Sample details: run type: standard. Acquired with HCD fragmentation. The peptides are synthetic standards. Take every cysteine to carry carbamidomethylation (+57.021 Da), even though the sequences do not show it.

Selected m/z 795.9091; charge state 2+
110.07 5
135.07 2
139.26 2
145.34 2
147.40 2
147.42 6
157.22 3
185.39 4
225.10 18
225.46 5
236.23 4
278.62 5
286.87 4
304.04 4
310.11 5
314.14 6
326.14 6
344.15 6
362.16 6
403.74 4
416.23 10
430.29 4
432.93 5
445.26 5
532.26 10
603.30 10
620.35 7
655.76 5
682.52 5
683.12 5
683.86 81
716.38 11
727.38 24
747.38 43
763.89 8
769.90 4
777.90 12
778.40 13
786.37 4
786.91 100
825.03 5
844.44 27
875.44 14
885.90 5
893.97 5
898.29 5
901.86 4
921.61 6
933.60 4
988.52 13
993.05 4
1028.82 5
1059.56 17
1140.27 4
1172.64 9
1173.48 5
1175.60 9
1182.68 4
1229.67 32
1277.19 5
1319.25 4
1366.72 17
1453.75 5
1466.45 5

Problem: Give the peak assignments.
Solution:
  416.23 y4
  747.38 y7
  875.44 y8
  988.52 y9
  1059.56 y10
  1172.64 y11
  1229.67 y12
  1366.72 y13
  683.86 y13(2+)
  1453.75 y14
  727.38 y14(2+)
  225.10 b2
  362.16 b3
  532.26 b5
  603.30 b6
  716.38 b7
  844.44 b8
  1175.60 b11
  344.15 b3-18
  786.91 precursor-18(2+)
  110.07 immonium H

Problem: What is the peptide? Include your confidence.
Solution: HSHGLALQPSFPGSR - 99%